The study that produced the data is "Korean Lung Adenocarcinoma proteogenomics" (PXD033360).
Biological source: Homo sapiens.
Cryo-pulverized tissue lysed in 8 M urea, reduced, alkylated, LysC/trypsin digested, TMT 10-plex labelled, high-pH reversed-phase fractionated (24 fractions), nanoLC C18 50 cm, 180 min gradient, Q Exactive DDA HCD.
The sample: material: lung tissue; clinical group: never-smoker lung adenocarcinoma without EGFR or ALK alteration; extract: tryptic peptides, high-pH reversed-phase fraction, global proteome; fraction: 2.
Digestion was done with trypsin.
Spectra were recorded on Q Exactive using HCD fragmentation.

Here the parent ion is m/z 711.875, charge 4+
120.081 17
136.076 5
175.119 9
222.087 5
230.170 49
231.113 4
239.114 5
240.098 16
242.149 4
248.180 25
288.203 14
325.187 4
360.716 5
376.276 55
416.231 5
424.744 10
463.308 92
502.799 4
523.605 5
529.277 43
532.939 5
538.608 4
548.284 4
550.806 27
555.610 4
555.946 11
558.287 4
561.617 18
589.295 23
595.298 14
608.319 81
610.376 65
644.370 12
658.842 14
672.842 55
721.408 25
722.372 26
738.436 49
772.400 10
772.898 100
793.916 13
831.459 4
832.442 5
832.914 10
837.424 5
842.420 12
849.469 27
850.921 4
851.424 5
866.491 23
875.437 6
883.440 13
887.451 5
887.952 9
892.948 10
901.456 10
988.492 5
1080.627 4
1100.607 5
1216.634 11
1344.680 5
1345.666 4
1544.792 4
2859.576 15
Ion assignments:
  120.08 immonium F
  230.17 whole tag
  242.15 internal LQ
  325.19 internal PLGG
  360.72 y4-18(2+)
  376.28 y1
  424.74 y5-18(2+)
  463.31 y2
  550.81 b8(2+)
  608.32 b9(2+)
  610.38 y3
  644.37 b3-17
  672.84 b10(2+)
  721.41 y4-17
  722.37 b11(2+)
  738.44 y4
  849.47 y5-17
  866.49 y5
  1080.63 y7
  1100.61 b8
  1344.68 b10
Leading candidate: [TMT6plex]-QRFPLGGDDEVM[Oxidation]SSTLQQFSK[TMT6plex]
Confidence in the match: 90%
Elemental formula: C118[13C]8H200N30[15N]2O40S
Matched intensity: 56%
Backbone bonds with an ion: 10 of 20
Protein match: DCC-interacting protein 13-alpha (APPL1, Q9UKG1)
Location: 71-91
Neutral mass: 2843.471 Da
Order taken from the database: Q1-D8, M12-S14, T15-L16